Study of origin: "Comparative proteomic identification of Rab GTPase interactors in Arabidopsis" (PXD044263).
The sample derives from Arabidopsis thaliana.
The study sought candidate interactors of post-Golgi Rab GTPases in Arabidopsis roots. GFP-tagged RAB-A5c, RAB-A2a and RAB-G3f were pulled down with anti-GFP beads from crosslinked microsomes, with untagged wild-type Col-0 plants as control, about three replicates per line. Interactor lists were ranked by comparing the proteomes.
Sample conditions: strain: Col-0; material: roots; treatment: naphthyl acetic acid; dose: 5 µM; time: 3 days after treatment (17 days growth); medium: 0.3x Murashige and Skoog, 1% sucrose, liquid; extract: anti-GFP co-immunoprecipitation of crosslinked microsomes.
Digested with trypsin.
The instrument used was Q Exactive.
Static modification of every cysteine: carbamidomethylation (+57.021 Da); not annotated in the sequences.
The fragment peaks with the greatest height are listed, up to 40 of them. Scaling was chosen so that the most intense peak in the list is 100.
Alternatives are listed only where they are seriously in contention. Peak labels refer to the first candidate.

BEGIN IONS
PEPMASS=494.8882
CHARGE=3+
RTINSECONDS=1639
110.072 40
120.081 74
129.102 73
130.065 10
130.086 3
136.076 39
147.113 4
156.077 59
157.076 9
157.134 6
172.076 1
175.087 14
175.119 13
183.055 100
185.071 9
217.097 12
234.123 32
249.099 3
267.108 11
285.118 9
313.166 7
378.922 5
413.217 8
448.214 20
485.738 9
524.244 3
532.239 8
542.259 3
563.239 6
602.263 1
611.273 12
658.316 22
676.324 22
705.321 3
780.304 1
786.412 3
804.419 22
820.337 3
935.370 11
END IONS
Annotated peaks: 110.072 = imm(H), 120.081 = imm(F), 136.076 = imm(Y), 156.077 = y1, 234.123 = a2, 267.108 = y2-H2O, 285.118 = y2, 413.217 = y3, 524.244 = y4-H2O, 532.239 = y8(2+), 542.259 = y4, 602.263 = y10-H2O(2+), 611.273 = y10(2+), 705.321 = y5, 820.337 = y6, 935.370 = y7
Proposed sequence: NFGTKDDYEKEH
Assignment confidence: firm, 99%
Mods: none
Elemental formula: C64H91N17O24
Precursor mass error: +0.3 ppm
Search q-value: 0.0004
Precursor neutral mass: 1481.643 Da
Order taken from the database: N1-F2, G3-T4